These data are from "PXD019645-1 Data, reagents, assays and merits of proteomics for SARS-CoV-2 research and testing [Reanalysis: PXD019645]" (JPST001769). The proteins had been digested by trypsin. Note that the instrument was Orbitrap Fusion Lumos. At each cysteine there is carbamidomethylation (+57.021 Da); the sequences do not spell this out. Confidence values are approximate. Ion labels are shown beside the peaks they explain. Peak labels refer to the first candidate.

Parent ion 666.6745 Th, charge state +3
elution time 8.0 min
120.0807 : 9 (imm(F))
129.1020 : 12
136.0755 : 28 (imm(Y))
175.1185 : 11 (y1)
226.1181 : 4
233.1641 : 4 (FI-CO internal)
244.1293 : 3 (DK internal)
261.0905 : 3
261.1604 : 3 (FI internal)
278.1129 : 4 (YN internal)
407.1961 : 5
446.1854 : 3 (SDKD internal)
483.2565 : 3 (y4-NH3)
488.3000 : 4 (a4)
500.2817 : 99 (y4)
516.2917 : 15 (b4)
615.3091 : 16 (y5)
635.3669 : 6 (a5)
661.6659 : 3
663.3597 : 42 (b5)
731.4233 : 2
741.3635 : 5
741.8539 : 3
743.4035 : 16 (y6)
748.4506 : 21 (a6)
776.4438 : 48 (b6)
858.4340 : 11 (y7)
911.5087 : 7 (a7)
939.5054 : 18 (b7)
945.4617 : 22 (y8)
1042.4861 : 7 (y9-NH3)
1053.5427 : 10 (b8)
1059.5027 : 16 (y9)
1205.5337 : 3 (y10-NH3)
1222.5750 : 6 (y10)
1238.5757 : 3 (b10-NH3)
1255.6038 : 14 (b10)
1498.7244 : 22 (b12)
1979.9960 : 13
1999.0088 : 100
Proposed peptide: RPYVFIYNSDKDPVER (prob. 0.99)
Modifications: none
Mass error: +0.5 ppm
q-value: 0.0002
Precursor neutral mass: 1997.002 Da
Order not fixed by the main ion series: R1-V4, P13-E15